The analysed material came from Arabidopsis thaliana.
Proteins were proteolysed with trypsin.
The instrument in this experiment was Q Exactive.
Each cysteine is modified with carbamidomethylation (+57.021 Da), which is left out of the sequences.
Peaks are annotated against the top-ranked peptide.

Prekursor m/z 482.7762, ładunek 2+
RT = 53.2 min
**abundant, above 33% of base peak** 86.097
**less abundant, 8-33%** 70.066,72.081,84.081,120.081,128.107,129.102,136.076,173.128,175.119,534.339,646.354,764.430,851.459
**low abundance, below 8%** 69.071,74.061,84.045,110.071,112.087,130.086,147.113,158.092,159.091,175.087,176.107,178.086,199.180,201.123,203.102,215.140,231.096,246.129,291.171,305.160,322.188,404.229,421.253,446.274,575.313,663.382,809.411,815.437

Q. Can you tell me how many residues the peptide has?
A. Its length is 8 residues.

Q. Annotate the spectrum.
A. 86.097 [Imm-L/I]; 120.081 [Imm-F]; 175.119 [y1]; 851.459 [y7]; 646.354 [y5-NH3]; 72.081 [Imm-V]; 534.339 [y4]; 173.128 [a2]; 764.430 [y6]; 663.382 [y5]; 201.123 [b2]; 421.253 [y3]; 84.045 [Imm-E-H2O]; 74.061 [Imm-T]; 305.160 [y2-NH3]; 158.092 [y1-NH3]; 231.096 [int TE]; 322.188 [y2]; 112.087 [Imm-R-NH3]; 404.229 [y3-NH3]; 203.102 [int TE-CO]

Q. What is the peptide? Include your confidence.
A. ISTEIVFR (prob. 99%)

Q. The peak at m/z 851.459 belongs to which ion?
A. m/z 851.459 = y7; the last 7 residues (STEIVFR), charge 1+.